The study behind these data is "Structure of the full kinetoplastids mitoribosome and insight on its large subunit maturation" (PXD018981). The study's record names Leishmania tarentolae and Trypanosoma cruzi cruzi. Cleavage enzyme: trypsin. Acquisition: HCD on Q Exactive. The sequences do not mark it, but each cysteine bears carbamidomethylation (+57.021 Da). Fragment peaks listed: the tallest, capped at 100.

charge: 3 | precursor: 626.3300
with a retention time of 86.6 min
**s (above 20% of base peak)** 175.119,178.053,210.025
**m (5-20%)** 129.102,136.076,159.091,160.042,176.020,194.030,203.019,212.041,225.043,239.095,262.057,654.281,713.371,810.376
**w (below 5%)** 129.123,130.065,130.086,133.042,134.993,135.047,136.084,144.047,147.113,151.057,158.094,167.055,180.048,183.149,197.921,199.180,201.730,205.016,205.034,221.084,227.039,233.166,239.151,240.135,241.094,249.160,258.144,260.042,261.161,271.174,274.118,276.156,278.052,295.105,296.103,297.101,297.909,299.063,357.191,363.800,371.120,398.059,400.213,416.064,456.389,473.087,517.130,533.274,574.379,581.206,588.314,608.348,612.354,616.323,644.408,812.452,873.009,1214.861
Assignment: [Gln->pyro-Glu]-QQREEGVVRVPPASWR, 0.90
Calculated monoisotopic mass: 1875.9704 Da | Bond coverage: 6 of 15 | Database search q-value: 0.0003 | Source protein: Uncharacterized protein (LtaPh_1612200, A0A640KCQ4) | Protein positions: 476-491 | Neutral mass: 1875.968 Da
Fragment ions: y1 +R (175.119) | y5 (616.323) | y6 +P (713.371) | y6(2+) (357.191) | y7 +V (812.452) | y11(2+) (612.354) | b5 (654.281) | b7 +GV (810.376) | b9(2+) +VR (533.274) | y1-NH3 (158.094) | immonium W (159.091)